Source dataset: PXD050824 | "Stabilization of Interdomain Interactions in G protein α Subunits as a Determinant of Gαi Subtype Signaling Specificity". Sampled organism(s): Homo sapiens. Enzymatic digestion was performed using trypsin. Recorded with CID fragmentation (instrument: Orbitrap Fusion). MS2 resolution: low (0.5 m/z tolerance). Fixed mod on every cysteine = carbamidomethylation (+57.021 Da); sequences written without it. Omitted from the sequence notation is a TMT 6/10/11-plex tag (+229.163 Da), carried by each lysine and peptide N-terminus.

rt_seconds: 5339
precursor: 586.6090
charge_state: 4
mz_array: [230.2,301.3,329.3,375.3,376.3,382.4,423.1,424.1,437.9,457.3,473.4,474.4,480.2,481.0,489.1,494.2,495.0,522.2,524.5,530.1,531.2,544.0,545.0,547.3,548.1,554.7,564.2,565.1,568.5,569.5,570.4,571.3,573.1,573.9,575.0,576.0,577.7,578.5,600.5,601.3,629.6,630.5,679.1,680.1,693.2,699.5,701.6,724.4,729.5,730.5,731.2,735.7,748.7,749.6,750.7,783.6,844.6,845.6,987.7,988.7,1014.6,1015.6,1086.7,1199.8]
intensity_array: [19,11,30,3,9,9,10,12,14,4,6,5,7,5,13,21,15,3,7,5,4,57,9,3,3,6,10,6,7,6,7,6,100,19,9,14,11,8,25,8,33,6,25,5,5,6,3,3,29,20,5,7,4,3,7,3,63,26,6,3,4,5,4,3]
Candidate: RAGVTCIVLPAENKK, firm
Modified residues: only the fixed ones
Elemental formula: C95[13C]12H186N25[15N]3O27S
Error: -0.3 ppm
Matched intensity: 40%
Backbone bonds with an ion: 7 of 14
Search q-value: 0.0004
From protein: Lon protease homolog, mitochondrial (LONP1, P36776)
Protein positions: 904-918
Marked peaks: 376.3: y1+; 437.9: b6++; 457.3: b2+; 489.1: y4++; 494.2: b7++; 544.0: b8++; 573.1: y6++; 600.5: b9++; 629.6: y7++; 679.1: y8++; 735.7: y9++; 987.7: b7+; 988.7: b7+ 13C; 1086.7: b8+; 1199.8: b9+